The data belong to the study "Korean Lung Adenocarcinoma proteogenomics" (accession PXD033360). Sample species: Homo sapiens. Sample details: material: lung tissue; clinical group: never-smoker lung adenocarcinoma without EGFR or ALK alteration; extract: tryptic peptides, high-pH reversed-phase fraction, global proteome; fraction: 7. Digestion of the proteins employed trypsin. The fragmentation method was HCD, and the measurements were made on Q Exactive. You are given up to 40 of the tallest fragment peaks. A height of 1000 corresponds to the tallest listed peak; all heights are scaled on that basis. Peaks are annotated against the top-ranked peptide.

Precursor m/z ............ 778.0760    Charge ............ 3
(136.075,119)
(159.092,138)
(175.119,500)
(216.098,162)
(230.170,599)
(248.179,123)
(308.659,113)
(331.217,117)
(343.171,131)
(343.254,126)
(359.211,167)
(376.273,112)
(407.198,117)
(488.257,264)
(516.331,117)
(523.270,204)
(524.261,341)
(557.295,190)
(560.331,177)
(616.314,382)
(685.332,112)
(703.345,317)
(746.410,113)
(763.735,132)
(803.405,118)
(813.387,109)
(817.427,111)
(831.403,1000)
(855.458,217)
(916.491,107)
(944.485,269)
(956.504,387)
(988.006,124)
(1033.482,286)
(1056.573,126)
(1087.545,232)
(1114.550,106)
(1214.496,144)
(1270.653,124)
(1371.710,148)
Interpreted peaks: y(1) +R 175.12, y(2) +R 331.22, b(1) +[+229.1629]-E 359.21, b(2) +E 488.26, b(3) +Q 616.31, b(4) +S 703.35, b(5) +Q 831.40, b(6) +I 944.49, y(4)-NH3 557.30, y(7)-NH3 855.46, y(8)-NH3 956.50, y(11)-NH3 1270.65, y(12)-NH3 1371.71, b(4)-H2O 685.33, b(5)-H2O 813.39, b(8)-H2O 1114.55, a(5) 803.41, a(6) 916.49, internal-QS 216.10, imm W 159.09, intact tag 230.17
Putative peptide: [+229.1629]-EEQSQITSQVTGQIGWRR
Match confidence: 90%
Not ruled out: none
Modifications: a TMT 6/10/11-plex tag on the N-terminus | Precursor error: -3.1 ppm | Share of listed intensity explained: 65% | Backbone bonds with an ion: 8 of 17 | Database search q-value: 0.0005 | Source protein: AP-2 complex subunit mu (AP2M1, Q96CW1) | Observed mass: 2331.206 Da